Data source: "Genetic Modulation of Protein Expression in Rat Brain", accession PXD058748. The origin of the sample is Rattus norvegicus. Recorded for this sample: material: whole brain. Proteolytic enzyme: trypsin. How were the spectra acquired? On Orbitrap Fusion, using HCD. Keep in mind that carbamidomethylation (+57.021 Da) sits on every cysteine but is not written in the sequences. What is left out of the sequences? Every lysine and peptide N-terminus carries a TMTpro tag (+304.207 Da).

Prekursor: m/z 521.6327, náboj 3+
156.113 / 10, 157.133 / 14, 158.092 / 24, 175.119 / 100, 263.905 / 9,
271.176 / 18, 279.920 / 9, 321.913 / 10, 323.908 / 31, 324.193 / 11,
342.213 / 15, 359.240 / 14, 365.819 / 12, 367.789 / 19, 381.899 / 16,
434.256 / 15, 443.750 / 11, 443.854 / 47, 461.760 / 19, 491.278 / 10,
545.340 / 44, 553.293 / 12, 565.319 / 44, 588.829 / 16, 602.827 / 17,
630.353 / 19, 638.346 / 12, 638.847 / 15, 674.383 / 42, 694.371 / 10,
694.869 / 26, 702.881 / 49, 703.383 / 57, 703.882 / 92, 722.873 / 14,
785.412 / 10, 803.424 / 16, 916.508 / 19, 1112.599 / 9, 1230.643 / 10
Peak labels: y1 at 175.119, y3 at 359.240, y5 at 545.340, y6 at 674.383, y7 at 803.424, y8 at 916.508, y10 2+ at 565.319, b1 at 434.256, b2 at 491.278, b3 2+ at 324.193, b7 2+ at 553.293, b8 2+ at 602.827, b9 2+ at 638.346, y1-NH3 at 158.092, y2-NH3 at 271.176, y3-NH3 at 342.213, y7-H2O at 785.412, y10-NH3 at 1112.599, b3-NH3 at 630.353, b9 2+ isotope at 638.847
Candidate sequences: {"EGRLEESVALR": "secure"}
Mods: only the fixed ones; Theoretical neutral mass: 1561.8749 Da; Precursor mass error: +0.9 ppm; Bonds covered: 10 of 10; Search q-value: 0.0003; From protein: Protein phosphatase 3 catalytic subunit alpha (Ppp3ca, P63329); Protein's organism: Rattus norvegicus; Order not shown by the fragments: none